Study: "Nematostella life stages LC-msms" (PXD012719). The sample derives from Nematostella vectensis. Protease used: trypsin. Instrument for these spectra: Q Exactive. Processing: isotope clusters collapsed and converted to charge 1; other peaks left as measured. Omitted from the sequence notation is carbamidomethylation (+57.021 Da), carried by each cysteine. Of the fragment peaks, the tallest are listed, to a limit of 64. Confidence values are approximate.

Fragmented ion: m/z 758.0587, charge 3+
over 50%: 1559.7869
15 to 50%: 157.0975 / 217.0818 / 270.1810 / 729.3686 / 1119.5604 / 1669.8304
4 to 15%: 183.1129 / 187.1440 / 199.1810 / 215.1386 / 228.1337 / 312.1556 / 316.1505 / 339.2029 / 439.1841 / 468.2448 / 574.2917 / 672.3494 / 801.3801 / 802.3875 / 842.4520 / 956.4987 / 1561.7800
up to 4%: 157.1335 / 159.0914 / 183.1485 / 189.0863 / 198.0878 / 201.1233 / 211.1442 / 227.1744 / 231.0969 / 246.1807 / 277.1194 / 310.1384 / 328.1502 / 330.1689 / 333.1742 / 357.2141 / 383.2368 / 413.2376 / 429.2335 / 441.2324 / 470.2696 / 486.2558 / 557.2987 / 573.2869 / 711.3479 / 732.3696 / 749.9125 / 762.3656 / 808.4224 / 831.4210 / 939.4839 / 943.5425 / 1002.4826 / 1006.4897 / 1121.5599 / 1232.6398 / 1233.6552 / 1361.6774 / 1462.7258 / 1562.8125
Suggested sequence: [+43.0058]-IISEVQPTEIYNLGAMSHVK
P(correct): 0.90
Modified residues: carbamylation on the N-terminus
Formula: C100H162N26O32S
Theoretical neutral mass: 2271.1569 Da
Error: -1.2 ppm
Explained intensity: 75%
From protein: GDP-mannose 4,6-dehydratase (NEMVEDRAFT_v1g248392, A7T0R9)
Position in protein: 82-101
Species: Nematostella vectensis
Precursor neutral mass: 2271.154 Da
Order not fixed by the main ion series: V5-Q6, A15-M16, V19-K20
What each peak is:
mz,ion
157.0975,b1+
183.1129,IS-H2O internal
189.0863,SE-CO internal
201.1233,IS internal
217.0818,SE internal
228.1337,VQ internal
231.0969,TE internal
246.1807,y2+
270.1810,b2+
310.1384,PTE-H2O internal
316.1505,SEV internal
328.1502,PTE internal
339.2029,b3-H2O+
357.2141,b3+
383.2368,y3+
429.2335,ISEV internal
441.2324,PTEI internal
468.2448,b4-H2O+
470.2696,y4+
486.2558,b4+
672.3494,y6+
729.3686,y7+
842.4520,y8+
956.4987,y9+
1119.5604,y10+
1232.6398,y11+
1361.6774,y12+
1462.7258,y13+
1559.7869,y14+
1669.8304,y15-H2O+